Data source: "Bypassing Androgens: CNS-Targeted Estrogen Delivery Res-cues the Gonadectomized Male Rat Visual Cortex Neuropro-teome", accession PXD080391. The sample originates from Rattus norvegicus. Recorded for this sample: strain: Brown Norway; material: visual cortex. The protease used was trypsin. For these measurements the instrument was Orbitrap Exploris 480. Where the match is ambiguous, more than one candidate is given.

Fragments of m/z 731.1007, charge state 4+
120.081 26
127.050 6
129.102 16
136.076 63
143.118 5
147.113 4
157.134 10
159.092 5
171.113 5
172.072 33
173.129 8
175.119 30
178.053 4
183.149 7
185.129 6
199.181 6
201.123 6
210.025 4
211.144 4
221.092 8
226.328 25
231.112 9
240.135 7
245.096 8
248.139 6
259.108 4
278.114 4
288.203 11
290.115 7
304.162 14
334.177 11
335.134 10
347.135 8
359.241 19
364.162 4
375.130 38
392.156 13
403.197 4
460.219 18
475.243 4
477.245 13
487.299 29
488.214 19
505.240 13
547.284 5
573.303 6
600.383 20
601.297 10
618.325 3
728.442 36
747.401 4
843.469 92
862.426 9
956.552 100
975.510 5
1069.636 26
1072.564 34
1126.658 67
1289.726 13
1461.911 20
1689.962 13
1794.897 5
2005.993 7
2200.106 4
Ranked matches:
  QFDSPM(ox)PSPFHGGSFTLPLDTVKDER, 0.90
PTMs: oxidation on M6
Formula: C130H193N33O42S
Error: +1.2 ppm
Explained intensity: 13%
Backbone bonds with an ion: 8 of 25
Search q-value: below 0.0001
Source protein: Microtubule-associated protein 2 (Map2, P15146)
Protein positions: 308-333
Species: Rattus norvegicus
Observed mass: 2920.374 Da
Peak identities: 120.081 is imm(F); 175.119 is y1; 248.139 is a2; 259.108 is b2-NH3; 304.162 is y2; 547.284 is y4; 747.401 is y6; 862.426 is y7; 975.510 is y8; 1072.564 is y9; 2200.106 is y20
Another precursor seems to contribute: GNYGLLDQIQALR, charge 2, m/z 730.90; its peaks: 172.072 is b2; 288.203 is y2; 335.134 is b3; 359.241 is y3; 392.156 is b4; 487.299 is y4; 505.240 is b5; 600.383 is y5; 618.325 is b6; 728.442 is y6; 843.469 is y7; 956.552 is y8; 1069.636 is y9; 1126.658 is y10; 1289.726 is y11